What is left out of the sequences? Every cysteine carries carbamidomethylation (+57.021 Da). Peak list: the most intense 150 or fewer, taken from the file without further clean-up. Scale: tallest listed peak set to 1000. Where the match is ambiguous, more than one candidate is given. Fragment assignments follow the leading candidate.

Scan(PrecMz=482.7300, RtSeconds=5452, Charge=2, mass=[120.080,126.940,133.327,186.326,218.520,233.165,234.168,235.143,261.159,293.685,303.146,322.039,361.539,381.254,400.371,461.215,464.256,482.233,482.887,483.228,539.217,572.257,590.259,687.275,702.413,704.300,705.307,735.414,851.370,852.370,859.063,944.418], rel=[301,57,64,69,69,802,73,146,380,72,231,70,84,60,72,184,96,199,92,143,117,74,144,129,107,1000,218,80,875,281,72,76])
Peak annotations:
y2: 303.15
y4: 461.22
y5: 590.26
y6: 704.30
y7: 851.37
b2: 261.16
y6-NH3: 687.28
a2: 233.17
imm(F): 120.08
a2 iso1: 234.17
y6 iso1: 705.31
y7 iso1: 852.37
Best candidate: IFNEGTHF 0.99
PTMs: none | Formula: C45H61N11O13 | Monoisotopic mass: 963.4450 Da | Share of listed intensity explained: 72% | Bonds covered: 5 of 7 | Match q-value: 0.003 | Protein: Prohibitin-2 (PHB2, P50085) | Location: 80-87 | Taxon: Saccharomyces cerevisiae | Observed mass: 963.445 Da | Cleavage: one end was not made by the enzyme | Residues whose order the peaks leave open: G5-T6, H7-F8

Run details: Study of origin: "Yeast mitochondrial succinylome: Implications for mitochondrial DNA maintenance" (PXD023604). The biological material was derived from Saccharomyces cerevisiae. The enzyme used for digestion was trypsin. Data were collected with HCD fragmentation on LTQ Orbitrap Elite.